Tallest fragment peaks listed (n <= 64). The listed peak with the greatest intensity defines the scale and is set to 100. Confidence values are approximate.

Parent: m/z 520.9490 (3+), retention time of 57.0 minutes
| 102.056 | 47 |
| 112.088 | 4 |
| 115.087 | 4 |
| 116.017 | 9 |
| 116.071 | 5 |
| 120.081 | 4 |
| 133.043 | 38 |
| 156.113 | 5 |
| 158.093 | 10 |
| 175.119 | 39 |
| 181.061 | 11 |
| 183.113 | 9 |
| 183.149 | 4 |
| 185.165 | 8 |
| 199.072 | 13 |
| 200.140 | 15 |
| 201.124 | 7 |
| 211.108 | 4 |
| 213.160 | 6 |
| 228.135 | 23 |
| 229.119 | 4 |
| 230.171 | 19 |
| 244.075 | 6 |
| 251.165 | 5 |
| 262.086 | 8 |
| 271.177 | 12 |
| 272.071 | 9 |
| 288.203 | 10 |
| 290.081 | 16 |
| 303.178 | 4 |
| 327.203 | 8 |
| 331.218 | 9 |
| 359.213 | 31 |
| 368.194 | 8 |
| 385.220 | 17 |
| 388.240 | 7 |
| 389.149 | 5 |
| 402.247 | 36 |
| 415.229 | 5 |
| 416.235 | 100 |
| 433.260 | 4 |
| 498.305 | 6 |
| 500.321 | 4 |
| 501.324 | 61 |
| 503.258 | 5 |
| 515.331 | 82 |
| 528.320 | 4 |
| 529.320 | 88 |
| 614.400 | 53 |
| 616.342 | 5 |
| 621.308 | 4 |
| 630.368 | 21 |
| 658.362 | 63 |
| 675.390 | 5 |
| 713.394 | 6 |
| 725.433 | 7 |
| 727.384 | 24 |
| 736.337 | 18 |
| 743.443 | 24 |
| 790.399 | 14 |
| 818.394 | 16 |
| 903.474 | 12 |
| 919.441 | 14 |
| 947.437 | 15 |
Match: (tmt)-EGIEC(cam)EVINLR
Estimated probability: 0.99
Alternative assignments: none
Modified residues: a TMT 6/10/11-plex tag on the N-terminus and carbamidomethylation on C5
Theoretical neutral mass: 1559.8180 Da
Neutral mass: 1559.825 Da
Peaks accounted for:
| 102.056 | 47 | (imm E)
| 112.088 | 4 | (imm R-17)
| 115.087 | 4 | (?)
| 116.017 | 9 | (?)
| 116.071 | 5 | (?)
| 120.081 | 4 | (?)
| 133.043 | 38 | (imm C(cam))
| 156.113 | 5 | (?)
| 158.093 | 10 | (y(1)-17)
| 175.119 | 39 | (y(1))
| 181.061 | 11 | (?)
| 183.113 | 9 | (?)
| 183.149 | 4 | (?)
| 185.165 | 8 | (int. VI-28)
| 199.072 | 13 | (?)
| 200.140 | 15 | (int. IN-28)
| 201.124 | 7 | (int. EV-28)
| 211.108 | 4 | (int. EV-18)
| 213.160 | 6 | (int. VI)
| 228.135 | 23 | (int. IN)
| 229.119 | 4 | (int. EV)
| 230.171 | 19 | (whole tag)
| 244.075 | 6 | (?)
| 251.165 | 5 | (?)
| 262.086 | 8 | (int. EC(cam)-28)
| 271.177 | 12 | (y(2)-17)
| 272.071 | 9 | (int. EC(cam)-18)
| 288.203 | 10 | (y(2))
| 290.081 | 16 | (int. EC(cam))
| 303.178 | 4 | (?)
| 327.203 | 8 | (int. VIN)
| 331.218 | 9 | (a(1))
| 359.213 | 31 | (b(1))
| 368.194 | 8 | (?)
| 385.220 | 17 | (y(3)-17)
| 388.240 | 7 | (a(2))
| 389.149 | 5 | (int. C(cam)EV)
| 402.247 | 36 | (y(3))
| 415.229 | 5 | (?)
| 416.235 | 100 | (b(2))
| 433.260 | 4 | (?)
| 498.305 | 6 | (y(4)-17)
| 500.321 | 4 | (?)
| 501.324 | 61 | (a(3))
| 503.258 | 5 | (?)
| 515.331 | 82 | (y(4))
| 528.320 | 4 | (?)
| 529.320 | 88 | (b(3))
| 614.400 | 53 | (y(5))
| 616.342 | 5 | (?)
| 621.308 | 4 | (?)
| 630.368 | 21 | (a(4))
| 658.362 | 63 | (b(4))
| 675.390 | 5 | (?)
| 713.394 | 6 | (?)
| 725.433 | 7 | (y(6)-18)
| 727.384 | 24 | (?)
| 736.337 | 18 | (?)
| 743.443 | 24 | (y(6))
| 790.399 | 14 | (a(5))
| 818.394 | 16 | (b(5))
| 903.474 | 12 | (y(7))
| 919.441 | 14 | (a(6))
| 947.437 | 15 | (b(6))
Probable second peptide in the scan: (tmt)-EFDDLPLAEQR (3+, m/z 521.27): y(2) 303.178, y(4) 503.258, y(5) 616.342, b(3) 621.308, y(6) 713.394, b(4) 736.337

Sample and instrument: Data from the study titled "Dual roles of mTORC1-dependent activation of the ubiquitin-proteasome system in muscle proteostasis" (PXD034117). The sample analysed here came from Mus musculus. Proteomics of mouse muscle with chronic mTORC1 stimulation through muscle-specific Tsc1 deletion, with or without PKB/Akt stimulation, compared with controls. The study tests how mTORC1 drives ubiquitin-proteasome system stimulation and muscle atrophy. The proteins had been digested by trypsin. Tandem mass spectra were obtained on Q Exactive HF.